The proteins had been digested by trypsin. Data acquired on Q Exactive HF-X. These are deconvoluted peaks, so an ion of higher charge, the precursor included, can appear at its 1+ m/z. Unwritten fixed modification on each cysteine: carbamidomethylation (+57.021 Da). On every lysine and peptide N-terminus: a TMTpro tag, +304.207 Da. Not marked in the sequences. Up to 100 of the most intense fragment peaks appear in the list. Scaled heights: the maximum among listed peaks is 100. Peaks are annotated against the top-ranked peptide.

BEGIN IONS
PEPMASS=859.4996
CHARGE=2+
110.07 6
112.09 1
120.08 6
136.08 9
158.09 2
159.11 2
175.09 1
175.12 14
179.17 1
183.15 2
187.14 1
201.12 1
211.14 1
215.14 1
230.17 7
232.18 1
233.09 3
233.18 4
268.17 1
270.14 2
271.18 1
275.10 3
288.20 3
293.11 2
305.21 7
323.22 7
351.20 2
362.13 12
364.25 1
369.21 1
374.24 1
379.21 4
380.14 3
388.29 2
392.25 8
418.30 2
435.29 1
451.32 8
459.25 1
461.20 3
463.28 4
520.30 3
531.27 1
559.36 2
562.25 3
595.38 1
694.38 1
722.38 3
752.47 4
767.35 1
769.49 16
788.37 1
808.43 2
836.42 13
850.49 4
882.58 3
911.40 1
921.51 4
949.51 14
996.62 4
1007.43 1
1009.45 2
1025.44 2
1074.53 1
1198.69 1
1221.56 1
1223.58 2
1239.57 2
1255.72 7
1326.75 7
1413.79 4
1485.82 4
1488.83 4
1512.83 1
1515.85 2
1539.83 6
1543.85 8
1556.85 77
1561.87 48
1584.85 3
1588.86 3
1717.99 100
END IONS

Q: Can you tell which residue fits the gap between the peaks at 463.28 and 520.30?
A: Observed difference: 57.02. Matching residue: glycine (G). Residue mass: 57.02.

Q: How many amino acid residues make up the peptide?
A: Length: 13 residues.

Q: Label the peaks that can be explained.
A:
175.12 y(1)
288.20 y(2)
559.36 y(5)
769.49 y(7)
882.58 y(8)
996.62 y(9)
1198.69 y(10)
1255.72 y(11)
1326.75 y(12)
392.25 b(1)
463.28 b(2)
520.30 b(3)
722.38 b(4)
836.42 b(5)
949.51 b(6)
158.09 y(1)-NH3
271.18 y(2)-NH3
752.47 y(7)-NH3
364.25 a(1)
435.29 a(2)
694.38 a(4)
808.43 a(5)
921.51 a(6)
850.49 precursor-H2O++
1717.99 precursor
268.17 internal PIG
369.21 internal PIGT
595.38 internal PIGTLL
112.09 imm. R-NH3
305.21 cleaved tag

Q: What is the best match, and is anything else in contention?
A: SAGW[+15.9949]NIPIGTLLR (prob. 0.90)